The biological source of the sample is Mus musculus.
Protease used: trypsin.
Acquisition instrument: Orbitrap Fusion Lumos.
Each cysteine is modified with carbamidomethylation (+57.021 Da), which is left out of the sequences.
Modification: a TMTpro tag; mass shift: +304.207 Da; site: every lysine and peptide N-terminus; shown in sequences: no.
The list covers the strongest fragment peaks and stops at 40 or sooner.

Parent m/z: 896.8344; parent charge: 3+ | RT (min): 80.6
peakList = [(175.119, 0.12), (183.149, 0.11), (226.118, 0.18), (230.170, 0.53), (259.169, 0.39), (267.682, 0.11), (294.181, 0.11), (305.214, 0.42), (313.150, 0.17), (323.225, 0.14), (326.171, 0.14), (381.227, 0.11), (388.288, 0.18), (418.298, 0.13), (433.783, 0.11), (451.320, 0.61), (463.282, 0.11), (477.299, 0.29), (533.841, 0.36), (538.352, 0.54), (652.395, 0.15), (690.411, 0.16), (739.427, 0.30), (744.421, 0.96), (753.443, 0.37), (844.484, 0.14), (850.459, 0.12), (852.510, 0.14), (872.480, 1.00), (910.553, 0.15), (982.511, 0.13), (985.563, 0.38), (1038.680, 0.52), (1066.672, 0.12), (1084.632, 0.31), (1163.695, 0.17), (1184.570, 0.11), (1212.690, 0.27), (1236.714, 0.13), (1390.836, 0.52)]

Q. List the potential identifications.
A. KESLPLDLSDDQSNSK, 99%

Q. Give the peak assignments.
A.
intact tag: 305.21
internal-PLD: 326.17
b2^2+: 433.78
y1: 451.32
b3^2+: 477.30
b4^2+: 533.84
y2: 538.35
y3: 652.40
y4: 739.43
y5-17: 850.46
y6: 982.51
a4: 1038.68
b4: 1066.67
y8: 1184.57

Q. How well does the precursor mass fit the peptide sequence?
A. Expected m/z 896.8339; deviation +0.5 ppm.

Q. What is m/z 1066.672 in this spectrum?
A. m/z 1066.672 is identified as b4, representing the first 4 residues (KESL), charge 1+.